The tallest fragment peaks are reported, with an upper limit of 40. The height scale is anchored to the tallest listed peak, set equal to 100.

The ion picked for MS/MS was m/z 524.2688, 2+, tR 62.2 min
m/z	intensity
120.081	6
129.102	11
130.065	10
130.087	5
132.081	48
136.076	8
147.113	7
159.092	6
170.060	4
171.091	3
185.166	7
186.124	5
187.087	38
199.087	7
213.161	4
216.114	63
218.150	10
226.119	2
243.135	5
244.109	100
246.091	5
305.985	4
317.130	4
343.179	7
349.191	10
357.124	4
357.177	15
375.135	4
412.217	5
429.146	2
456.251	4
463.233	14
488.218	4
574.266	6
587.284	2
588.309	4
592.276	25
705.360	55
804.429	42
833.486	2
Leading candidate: GWVLENMAK
How sure: 0.99
Modifications: none
Chemical formula: C47H74N12O13S
Intensity explained: 73%
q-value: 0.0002
From protein: Trans-homoaconitate synthase (aksA, Q18A29)
Location: 119-127
Precursor neutral mass: 1046.523 Da
Stretches of unproven order: G1-W2
What each peak is: 129.102: y1-H2O, 130.087: y1-NH3, 147.113: y1, 159.092: immonium W, 185.166: int VL-CO, 213.161: int VL, 216.114: a2, 218.150: y2, 243.135: int LE, 244.109: b2, 246.091: int NM, 317.130: int NMA, 343.179: b3, 349.191: y3, 357.124: int ENM-H2O, 357.177: int LEN, 375.135: int ENM, 463.233: y4, 488.218: int LENM, 574.266: y5-H2O, 592.276: y5, 705.360: y6, 804.429: y7

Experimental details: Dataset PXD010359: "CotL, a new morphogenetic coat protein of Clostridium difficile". The sample was obtained from Clostridioides difficile 630. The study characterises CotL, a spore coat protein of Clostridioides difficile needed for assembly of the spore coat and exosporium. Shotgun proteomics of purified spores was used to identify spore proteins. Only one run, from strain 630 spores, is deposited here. Experimental condition: strain: 630; material: spores; extract: total spore proteins, urea 8 M. Cleavage enzyme: trypsin. Instrument and fragmentation method: Q Exactive HF, HCD.